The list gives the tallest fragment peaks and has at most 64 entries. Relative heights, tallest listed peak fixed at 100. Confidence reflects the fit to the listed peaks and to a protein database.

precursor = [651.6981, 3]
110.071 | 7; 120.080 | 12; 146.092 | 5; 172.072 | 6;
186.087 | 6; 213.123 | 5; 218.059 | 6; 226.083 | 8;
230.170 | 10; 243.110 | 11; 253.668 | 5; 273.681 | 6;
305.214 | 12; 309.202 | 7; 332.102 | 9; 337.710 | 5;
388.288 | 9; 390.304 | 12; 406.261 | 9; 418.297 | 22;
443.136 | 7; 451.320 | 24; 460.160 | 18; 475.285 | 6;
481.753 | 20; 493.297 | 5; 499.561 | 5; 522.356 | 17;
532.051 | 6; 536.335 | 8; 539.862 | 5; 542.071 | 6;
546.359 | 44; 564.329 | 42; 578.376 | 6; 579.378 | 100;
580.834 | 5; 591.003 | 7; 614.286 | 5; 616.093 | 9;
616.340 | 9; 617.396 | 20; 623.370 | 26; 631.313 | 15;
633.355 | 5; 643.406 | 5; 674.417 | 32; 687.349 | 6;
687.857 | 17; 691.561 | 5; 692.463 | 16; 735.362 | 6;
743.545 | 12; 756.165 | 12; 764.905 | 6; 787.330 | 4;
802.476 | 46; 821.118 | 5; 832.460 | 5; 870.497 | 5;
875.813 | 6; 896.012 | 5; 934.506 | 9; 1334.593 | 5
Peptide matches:
1. (+304.21)-IQAGQC(+57.02)GNQIGAK(+304.21) [50%]
2. (+304.21)-LQAGQC(+57.02)GNQIGAK(+304.21) [50%]
Mass alone cannot separate the I and L versions.
Assigned peaks, assuming the first: y1+ at 451.320, y2+ at 522.356, y3+ at 579.378, y4+ at 692.463, b1+ at 418.297, b2+ at 546.359, b3+ at 617.396, b4+ at 674.417, b5+ at 802.476, a1+ at 390.304, GN internal at 172.072, GQ internal at 186.087, C(+57.02)G internal at 218.059, NQ internal at 243.110, C(+57.02)GN internal at 332.102, QC(+57.02)GN internal at 460.160, cleaved tag at 305.214

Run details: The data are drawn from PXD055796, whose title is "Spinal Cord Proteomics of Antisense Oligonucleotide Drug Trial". The analysed material came from Homo sapiens. Experimental condition: run type: fraction series; material: spinal cord tissue; extract: high-pH reversed-phase peptide fraction; fraction: 05. Protease: trypsin. Spectra were recorded on Orbitrap Astral using HCD fragmentation.